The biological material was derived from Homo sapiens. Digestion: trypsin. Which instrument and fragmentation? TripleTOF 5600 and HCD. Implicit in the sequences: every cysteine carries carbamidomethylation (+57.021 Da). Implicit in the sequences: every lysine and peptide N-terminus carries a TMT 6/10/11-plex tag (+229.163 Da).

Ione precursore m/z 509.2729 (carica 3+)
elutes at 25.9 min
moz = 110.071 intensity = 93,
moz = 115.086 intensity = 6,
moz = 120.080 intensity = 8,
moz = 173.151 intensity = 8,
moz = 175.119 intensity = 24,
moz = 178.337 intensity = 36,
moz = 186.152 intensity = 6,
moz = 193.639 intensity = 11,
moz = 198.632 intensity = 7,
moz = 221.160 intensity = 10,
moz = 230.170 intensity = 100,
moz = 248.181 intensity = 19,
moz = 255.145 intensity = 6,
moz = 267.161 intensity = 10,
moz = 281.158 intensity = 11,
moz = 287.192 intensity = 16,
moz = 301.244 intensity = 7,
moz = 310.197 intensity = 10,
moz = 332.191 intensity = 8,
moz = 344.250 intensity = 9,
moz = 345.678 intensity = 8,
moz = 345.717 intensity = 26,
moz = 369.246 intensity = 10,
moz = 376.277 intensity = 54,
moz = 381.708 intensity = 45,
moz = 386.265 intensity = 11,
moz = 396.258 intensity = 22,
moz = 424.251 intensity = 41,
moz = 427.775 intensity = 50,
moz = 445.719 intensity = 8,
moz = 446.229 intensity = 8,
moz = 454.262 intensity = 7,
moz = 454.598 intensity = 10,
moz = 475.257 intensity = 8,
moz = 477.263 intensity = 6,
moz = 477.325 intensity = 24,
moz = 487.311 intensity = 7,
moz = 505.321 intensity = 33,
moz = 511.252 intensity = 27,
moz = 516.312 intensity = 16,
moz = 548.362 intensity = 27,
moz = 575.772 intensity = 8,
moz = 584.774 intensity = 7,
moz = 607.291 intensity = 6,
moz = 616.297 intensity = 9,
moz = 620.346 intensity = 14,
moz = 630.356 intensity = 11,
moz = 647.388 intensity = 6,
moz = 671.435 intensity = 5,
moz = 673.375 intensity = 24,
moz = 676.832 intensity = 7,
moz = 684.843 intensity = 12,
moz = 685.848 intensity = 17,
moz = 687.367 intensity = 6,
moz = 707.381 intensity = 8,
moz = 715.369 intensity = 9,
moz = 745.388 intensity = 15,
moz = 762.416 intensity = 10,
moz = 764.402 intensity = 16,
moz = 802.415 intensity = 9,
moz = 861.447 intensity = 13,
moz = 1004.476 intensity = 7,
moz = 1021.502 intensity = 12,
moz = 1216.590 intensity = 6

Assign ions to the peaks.
376.277 [y1 +K]; 505.321 [y2 +E]; 620.346 [y3 +D]; 707.381 [y4 +S]; 764.402 [y5 +G]; 386.265 [b1 +R]; 193.639 [b1 2+]; 647.388 [b3 +FN]; 762.416 [b4 +D]; 381.708 [b4 2+]; 1021.502 [b7 +GSD]; 511.252 [b7 2+]; 575.772 [b8 2+ +E]; 487.311 [y2-H2O]; 345.678 [y4-NH3 2+]; 516.312 [b2-NH3]; 630.356 [b3-NH3]; 745.388 [b4-NH3]; 802.415 [b5-NH3]; 1004.476 [b7-NH3]; 120.080 [imm(F)]; 230.170 [intact tag]

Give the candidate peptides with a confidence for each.
RFNDGSDEK
Match confidence: secure, 99%

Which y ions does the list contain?
y1, y2, y3, y4 and y5.

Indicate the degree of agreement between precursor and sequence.
Error in ppm: +2.0 (calculated m/z 509.2719).

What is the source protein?
ATP synthase F(1) complex subunit alpha, mitochondrial (ATP5F1A, P25705), residues 231 to 239.